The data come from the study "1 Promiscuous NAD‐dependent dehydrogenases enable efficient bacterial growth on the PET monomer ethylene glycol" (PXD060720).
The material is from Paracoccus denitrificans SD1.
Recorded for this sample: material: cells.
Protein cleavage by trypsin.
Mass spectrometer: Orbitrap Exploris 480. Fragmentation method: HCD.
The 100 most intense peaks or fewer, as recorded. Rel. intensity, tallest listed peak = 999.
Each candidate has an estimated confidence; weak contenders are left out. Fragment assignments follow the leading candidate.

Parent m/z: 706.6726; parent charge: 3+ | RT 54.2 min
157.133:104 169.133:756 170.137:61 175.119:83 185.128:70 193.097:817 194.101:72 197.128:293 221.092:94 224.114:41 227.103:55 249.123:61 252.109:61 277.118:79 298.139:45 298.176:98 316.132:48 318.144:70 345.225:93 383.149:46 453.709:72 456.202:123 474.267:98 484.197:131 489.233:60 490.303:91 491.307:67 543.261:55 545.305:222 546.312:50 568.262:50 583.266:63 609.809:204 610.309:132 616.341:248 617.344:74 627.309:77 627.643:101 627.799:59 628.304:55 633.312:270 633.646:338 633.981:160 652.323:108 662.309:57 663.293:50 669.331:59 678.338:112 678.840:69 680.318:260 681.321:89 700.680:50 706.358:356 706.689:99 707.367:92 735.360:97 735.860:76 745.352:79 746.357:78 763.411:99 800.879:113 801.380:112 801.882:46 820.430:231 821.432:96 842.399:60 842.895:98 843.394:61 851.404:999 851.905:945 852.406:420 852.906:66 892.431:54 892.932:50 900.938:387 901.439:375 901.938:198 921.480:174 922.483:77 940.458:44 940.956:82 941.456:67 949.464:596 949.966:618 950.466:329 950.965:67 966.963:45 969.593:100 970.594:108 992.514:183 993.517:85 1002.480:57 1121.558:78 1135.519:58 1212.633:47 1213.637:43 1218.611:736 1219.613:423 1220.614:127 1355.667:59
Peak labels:
* 175.119 = y1
* 345.225 = y3
* 474.267 = y4
* 545.305 = y5
* 616.341 = y6
* 763.411 = y7
* 820.430 = y8
* 921.480 = y9
* 992.514 = y10
* 1121.558 = y11
* 1218.611 = y12
* 609.809 = y12^2
* 1355.667 = y13
* 678.338 = y13^2
* 735.360 = y14^2
* 800.879 = y15^2
* 851.404 = y16^2
* 900.938 = y17^2
* 949.464 = y18^2
* 633.312 = y18^3
* 221.092 = b2
* 318.144 = b3
* 669.331 = y13-18^2
* 842.399 = y16-18^2
* 842.895 = y16-17^2
* 892.431 = y17-17^2
* 940.458 = y18-18^2
* 940.956 = y18-17^2
* 193.097 = a2
* 169.133 = int PV-28
* 197.128 = int PV
* 224.114 = int NH-28
* 227.103 = int PE
* 252.109 = int NH
* 298.139 = int PEA
* 298.176 = int PVT
* 383.149 = int MNH
* 484.197 = int TMNH
* 543.261 = int PVTMN
* 680.318 = int PVTMNH
* 170.137 = int PV-28 isotope
* 194.101 = a2 isotope
* 546.312 = y5 isotope
* 610.309 = y12^2 isotope
* 617.344 = y6 isotope
* 633.646 = y18^3 isotope
* 633.981 = y18^3 2nd isotope
* 678.840 = y13^2 isotope
* 681.321 = int PVTMNH isotope
* 735.860 = y14^2 isotope
* 801.380 = y15^2 isotope
* 801.882 = y15^2 2nd isotope
* 821.432 = y8 isotope
* 843.394 = y16-17^2 isotope
* 851.905 = y16^2 isotope
* 852.406 = y16^2 2nd isotope
* 852.906 = y16^2 3rd isotope
* 892.932 = y17-17^2 isotope
* 901.439 = y17^2 isotope
* 901.938 = y17^2 2nd isotope
* 922.483 = y9 isotope
* 941.456 = y18-17^2 isotope
* 949.966 = y18^2 isotope
* 950.466 = y18^2 2nd isotope
* 950.965 = y18^2 3rd isotope
* 993.517 = y10 isotope
* 1219.613 = y12 isotope
* 1220.614 = y12 2nd isotope
Candidate: GYPVTMNHPEATGFAAEVAR, probability 0.99
PTMs: none | Chemical formula: C93H140N26O29S | Calculated mass: 2117.0000 Da | Error: -1.9 ppm | Explained intensity: 84% | Backbone bonds with an ion: 17 of 19 | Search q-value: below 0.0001 | From protein: Amidohydrolase (Pden_0610, A1AZM8) | Organism: Paracoccus denitrificans | Measured neutral mass: 2116.996 Da | Order taken from the database: G1-Y2, V18-A19